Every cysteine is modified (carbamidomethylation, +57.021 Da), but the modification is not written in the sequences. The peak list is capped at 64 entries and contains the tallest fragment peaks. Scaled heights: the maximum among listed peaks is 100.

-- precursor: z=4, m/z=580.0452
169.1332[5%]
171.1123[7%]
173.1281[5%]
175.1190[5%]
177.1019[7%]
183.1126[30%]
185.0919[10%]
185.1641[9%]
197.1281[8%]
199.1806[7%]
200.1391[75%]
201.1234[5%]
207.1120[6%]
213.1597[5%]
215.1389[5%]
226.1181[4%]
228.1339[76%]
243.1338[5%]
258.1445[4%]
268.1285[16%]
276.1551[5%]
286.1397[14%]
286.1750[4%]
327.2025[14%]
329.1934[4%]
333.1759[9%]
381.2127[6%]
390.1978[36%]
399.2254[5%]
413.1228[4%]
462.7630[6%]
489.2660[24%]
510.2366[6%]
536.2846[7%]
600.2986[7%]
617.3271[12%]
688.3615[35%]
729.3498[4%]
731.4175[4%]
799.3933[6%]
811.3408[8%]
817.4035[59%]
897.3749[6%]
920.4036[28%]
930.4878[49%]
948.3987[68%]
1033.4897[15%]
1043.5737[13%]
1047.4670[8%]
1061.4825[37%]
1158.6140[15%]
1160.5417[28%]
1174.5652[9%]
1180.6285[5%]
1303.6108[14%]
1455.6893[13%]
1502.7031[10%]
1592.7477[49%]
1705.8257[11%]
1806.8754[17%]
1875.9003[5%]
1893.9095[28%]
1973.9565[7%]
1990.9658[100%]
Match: ISPTGQQSYQSPLSHCTLKGK [probable, 85%]
Chemical formula: C99H161N29O33S; Calculated mass: 2316.1532 Da; Precursor error: -0.7 ppm; Matched intensity: 13%; Measured neutral mass: 2316.152 Da; Order taken from the database: I1-S2, P3-T4, G5-S8, Y9-P12, S14-K21
Fragment annotation:
173.1281: a2
183.1126: b2-H2O
201.1234: b2
381.2127: b4-H2O
399.2254: b4
799.3933: b8
930.4878: y8
1043.5737: y9
1160.5417: b11-NH3

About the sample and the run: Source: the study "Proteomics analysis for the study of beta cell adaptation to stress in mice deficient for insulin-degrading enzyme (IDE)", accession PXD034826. Origin (species): Mus musculus. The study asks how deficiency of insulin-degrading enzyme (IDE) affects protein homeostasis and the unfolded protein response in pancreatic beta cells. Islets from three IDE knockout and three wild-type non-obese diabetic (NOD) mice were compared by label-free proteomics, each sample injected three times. Sample conditions: strain: NOD; material: pancreatic islets. Proteins were digested with trypsin. Note that the instrument was timsTOF. The software merged each recognised isotope cluster into one peak at charge 1.